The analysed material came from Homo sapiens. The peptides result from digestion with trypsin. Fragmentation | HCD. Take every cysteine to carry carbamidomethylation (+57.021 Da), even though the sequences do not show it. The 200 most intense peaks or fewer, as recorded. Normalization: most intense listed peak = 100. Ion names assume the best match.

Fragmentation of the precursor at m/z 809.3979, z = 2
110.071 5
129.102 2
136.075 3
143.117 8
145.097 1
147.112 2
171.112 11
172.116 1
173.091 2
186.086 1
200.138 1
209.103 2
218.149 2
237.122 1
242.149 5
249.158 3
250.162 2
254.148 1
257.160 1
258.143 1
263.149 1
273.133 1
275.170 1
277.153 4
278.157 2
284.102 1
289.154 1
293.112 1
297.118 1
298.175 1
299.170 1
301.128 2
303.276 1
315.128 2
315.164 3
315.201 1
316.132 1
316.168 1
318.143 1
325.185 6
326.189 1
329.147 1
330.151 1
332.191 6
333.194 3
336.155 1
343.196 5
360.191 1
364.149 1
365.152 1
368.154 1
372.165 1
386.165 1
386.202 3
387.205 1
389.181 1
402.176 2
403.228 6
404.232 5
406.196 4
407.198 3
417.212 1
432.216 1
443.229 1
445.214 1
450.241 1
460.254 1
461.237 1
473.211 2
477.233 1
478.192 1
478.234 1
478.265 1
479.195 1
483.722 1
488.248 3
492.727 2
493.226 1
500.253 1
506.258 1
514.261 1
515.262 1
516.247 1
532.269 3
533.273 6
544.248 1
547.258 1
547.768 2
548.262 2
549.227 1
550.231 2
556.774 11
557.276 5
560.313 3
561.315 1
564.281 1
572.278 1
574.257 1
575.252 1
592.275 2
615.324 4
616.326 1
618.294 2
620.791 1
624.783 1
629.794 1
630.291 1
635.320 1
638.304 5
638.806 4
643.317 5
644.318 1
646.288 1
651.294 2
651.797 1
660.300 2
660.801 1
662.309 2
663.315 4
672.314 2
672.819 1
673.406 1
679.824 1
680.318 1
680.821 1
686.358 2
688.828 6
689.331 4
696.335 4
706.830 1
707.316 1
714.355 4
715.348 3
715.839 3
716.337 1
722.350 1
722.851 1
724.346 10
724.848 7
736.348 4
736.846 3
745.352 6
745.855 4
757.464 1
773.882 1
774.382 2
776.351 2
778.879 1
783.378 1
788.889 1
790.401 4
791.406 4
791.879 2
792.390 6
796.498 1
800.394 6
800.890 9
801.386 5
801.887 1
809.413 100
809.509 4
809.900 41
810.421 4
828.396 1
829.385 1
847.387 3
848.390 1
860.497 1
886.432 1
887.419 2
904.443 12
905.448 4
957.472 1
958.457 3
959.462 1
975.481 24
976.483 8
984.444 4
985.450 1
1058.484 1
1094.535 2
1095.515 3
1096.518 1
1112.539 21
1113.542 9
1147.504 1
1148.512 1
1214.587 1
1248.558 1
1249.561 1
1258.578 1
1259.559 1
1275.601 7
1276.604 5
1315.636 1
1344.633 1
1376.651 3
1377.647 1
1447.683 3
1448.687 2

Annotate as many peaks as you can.
147.112 y1+ +K, 275.170 y2+ +Q, 560.313 y4+ +RE, 790.401 y6+ +TE, 904.443 y7+ +N, 975.481 y8+ +A, 488.248 y8++, 1112.539 y9+ +H, 556.774 y9++, 1275.601 y10+ +Y, 638.304 y10++, 1376.651 y11+ +T, 688.828 y11++, 1447.683 y12+ +A, 724.346 y12++, 773.882 y13++ +V, 171.112 b2+ +AV, 242.149 b3+ +A, 343.196 b4+ +T, 506.258 b5+ +Y, 643.317 b6+ +H, 714.355 b7+ +A, 828.396 b8+ +N, 1058.484 b10+ +TE, 1214.587 b11+ +R, 672.314 b12++ +E, 736.348 b13++ +Q, 129.102 y1-H2O+, 257.160 y2-H2O+, 258.143 y2-NH3+, 386.202 y3-H2O+, 886.432 y7-H2O+, 887.419 y7-NH3+, 957.472 y8-H2O+, 958.457 y8-NH3+, 1094.535 y9-H2O+, 1095.515 y9-NH3+, 547.768 y9-H2O++, 548.262 y9-NH3++, 1258.578 y10-NH3+, 629.794 y10-NH3++, 679.824 y11-H2O++, 715.348 y12-H2O++, 715.839 y12-NH3++, 325.185 b4-H2O+, 663.315 b12-H2O++, 143.117 a2+, 315.201 a4+, 478.265 a5+, 615.324 a6+, 686.358 a7+, 800.394 precursor-H2O++, 800.890 precursor-NH3++, 145.097 internal AT-CO, 173.091 internal AT, 186.086 internal AN, 209.103 internal HA, 273.133 internal YH-CO, 301.128 internal YH, 318.143 internal ATY-H2O, 336.155 internal ATY, 372.165 internal YHA, 402.176 internal TYH, 473.211 internal ATYH, 110.071 Imm-H, 136.075 Imm-Y, 172.116 b2+ isotope, 326.189 b4-H2O+ isotope, 387.205 y3-H2O+ isotope, 557.276 y9++ isotope, 561.315 y4+ isotope, 616.326 a6+ isotope, 630.291 y10-NH3++ isotope, 638.806 y10++ isotope, 644.318 b6+ isotope, 672.819 b12++ isotope, 689.331 y11++ isotope, 716.337 y12-NH3++ isotope, 724.848 y12++ isotope, 736.846 b13++ isotope, 774.382 y13++ isotope, 791.406 y6+ isotope, 801.386 precursor-NH3++ isotope, 801.887 precursor-NH3++ 2nd isotope, 905.448 y7+ isotope, 959.462 y8-NH3+ isotope, 976.483 y8+ isotope, 1096.518 y9-NH3+ isotope, 1113.542 y9+ isotope, 1276.604 y10+ isotope, 1377.647 y11+ isotope, 1448.687 y12+ isotope

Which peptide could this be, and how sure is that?
AVATYHANTEREQK - very strong, 99%

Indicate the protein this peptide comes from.
SWI/SNF-related matrix-associated actin-dependent regulator of chromatin subfamily A member 4 (SMARCA4, P51532), residues 503 to 516.

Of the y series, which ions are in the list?
y1, y2, y4, y6, y7, y8, y9, y10, y11, y12 and y13.

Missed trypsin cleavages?
Missed after R11; count 1.

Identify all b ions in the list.
b2, b3, b4, b5, b6, b7, b8, b10, b11, b12 and b13.